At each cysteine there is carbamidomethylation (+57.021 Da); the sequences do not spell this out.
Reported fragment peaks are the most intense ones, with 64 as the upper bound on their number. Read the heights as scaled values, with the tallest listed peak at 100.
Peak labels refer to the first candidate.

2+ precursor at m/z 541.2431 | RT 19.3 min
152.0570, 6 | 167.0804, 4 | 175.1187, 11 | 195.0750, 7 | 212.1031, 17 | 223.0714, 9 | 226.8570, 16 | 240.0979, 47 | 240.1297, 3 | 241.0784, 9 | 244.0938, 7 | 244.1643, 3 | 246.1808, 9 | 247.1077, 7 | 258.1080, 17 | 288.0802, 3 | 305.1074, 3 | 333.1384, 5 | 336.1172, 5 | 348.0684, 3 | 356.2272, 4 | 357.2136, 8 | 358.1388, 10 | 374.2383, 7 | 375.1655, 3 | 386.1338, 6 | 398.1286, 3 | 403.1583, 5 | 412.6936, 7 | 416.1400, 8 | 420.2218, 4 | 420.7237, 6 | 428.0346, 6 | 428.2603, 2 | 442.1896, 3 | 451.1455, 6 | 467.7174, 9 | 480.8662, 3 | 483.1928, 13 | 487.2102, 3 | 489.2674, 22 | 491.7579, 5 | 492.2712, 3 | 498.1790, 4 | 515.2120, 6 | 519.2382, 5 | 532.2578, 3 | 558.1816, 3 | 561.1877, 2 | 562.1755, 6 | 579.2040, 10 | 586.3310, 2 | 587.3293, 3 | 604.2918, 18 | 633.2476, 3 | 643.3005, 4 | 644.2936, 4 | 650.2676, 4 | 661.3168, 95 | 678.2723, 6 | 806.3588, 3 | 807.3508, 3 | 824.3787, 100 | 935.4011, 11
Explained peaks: 824.38 [y7], 661.32 [y6], 240.10 [b2-18], 489.27 [y4], 604.29 [y5], 258.11 [b2], 935.40 [y8-17], 246.18 [y2], 241.08 [b2-17], 467.72 [y8-18(2+)], 416.14 [internal GDDQ], 357.21 [y3-17], 244.09 [internal DQ], 412.69 [y7(2+)], 374.24 [y3], 451.15 [internal YGDD], 336.12 [internal YGD], 403.16 [b3-18], 643.30 [y6-18], 356.23 [y3-18], 644.29 [y6-17], 288.08 [internal GDD], 806.36 [y7-18], 807.35 [y7-17]
Ranking:
#1 EQYGDDQVK - 0.99
PTMs: none
Precursor mass error: -0.7 ppm
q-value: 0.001
Source protein: Glutathione reductase (gor, P06715)
Residues: 361-369
Precursor neutral mass: 1080.472 Da

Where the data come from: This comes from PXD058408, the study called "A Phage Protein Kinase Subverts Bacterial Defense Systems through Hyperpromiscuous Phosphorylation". Sample: Escherichia coli. The sample: material: cells. Digestion of the proteins employed trypsin. Fragmentation was done with HCD.